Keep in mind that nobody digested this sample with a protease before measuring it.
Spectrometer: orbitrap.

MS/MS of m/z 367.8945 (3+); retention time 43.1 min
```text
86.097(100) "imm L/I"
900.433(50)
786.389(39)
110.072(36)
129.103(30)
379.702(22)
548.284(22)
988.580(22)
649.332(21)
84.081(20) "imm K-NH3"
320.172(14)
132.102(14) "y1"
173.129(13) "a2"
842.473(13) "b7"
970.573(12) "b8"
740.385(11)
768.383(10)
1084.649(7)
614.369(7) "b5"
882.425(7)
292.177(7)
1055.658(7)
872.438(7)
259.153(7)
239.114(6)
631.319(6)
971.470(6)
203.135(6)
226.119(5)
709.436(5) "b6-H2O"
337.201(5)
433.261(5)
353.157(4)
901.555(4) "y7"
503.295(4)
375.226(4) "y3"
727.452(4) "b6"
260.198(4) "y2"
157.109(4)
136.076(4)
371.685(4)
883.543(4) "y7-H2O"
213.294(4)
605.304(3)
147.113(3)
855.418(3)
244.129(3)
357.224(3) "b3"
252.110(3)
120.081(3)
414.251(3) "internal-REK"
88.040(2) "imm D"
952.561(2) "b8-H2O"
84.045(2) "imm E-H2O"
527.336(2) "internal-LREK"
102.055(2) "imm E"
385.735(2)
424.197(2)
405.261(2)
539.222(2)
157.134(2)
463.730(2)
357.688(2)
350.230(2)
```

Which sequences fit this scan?
SLREKLDKI
Probability correct: 98%
Other possibilities: none in contention

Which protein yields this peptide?
Transcription factor AP-2-alpha (TFAP2A, P05549), residues 264 to 272 (shared; other genes: 1).

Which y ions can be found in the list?
y1, y2, y3 and y7.